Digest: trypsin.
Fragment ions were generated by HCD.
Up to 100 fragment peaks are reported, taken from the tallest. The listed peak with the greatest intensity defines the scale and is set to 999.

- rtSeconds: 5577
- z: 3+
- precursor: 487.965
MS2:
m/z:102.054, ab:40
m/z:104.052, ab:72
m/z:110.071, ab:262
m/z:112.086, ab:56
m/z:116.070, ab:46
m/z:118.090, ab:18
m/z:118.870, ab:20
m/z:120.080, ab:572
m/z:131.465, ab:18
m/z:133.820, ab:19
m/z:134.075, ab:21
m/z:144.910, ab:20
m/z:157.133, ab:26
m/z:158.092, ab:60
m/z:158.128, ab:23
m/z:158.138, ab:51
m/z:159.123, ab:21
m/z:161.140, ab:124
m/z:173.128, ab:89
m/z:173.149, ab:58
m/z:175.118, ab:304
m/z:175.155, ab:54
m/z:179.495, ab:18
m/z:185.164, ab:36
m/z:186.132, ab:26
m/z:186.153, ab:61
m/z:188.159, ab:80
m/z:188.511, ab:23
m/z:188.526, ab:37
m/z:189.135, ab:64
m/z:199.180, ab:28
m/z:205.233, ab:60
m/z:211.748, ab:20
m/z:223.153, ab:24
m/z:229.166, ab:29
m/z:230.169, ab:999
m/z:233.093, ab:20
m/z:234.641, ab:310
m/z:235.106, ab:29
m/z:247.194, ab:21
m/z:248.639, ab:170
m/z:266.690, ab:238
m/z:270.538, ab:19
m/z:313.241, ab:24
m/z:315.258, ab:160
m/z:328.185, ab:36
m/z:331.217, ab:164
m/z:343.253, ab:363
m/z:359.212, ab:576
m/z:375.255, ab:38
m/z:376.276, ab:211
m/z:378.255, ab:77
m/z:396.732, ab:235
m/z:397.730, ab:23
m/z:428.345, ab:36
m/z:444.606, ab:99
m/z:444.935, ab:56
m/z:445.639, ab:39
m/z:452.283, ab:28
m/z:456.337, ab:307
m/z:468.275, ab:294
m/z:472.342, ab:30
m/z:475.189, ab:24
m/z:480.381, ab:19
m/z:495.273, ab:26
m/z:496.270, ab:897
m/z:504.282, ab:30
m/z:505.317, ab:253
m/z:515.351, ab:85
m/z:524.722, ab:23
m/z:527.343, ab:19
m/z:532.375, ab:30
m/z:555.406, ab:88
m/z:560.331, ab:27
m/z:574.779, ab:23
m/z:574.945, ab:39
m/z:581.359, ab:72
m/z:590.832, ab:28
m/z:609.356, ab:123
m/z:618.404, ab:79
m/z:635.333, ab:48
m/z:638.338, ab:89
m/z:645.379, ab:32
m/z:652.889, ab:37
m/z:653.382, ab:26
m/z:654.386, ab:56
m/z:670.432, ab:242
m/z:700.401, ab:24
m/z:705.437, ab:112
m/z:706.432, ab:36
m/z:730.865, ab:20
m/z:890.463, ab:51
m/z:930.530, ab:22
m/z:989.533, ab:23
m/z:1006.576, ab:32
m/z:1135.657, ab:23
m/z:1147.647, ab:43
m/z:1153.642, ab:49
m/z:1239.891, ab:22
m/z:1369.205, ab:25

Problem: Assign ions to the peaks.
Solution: 102.054 -> Imm-E | 104.052 -> Imm-M | 112.086 -> Imm-R-NH3 | 158.092 -> y1-NH3 | 175.118 -> y1 | 230.169 -> tag ion | 266.690 -> y2²⁺ | 315.258 -> a1 | 328.185 -> int(LVD) | 343.253 -> b1 | 396.732 -> y4²⁺ | 428.345 -> a2 | 456.337 -> b2 | 475.189 -> int(VDME) | 515.351 -> y2-NH3 | 532.375 -> y2 | 555.406 -> b3 | 670.432 -> b4 | 890.463 -> y5-NH3 | 989.533 -> y6-NH3

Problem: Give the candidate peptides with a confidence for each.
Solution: (tmt)-LLVDMEK(tmt)R
Match confidence: confident, 99%

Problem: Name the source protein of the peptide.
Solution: creatine kinase (CKB, A0A671XBF3), residues 365 to 372.

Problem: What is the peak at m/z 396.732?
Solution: At m/z 396.732 the ion is y4²⁺, which denotes the last 4 residues (MEKR), charge 2+.

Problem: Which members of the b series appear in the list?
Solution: b1, b2, b3 and b4.

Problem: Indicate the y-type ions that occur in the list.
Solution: y1, y2 and y4.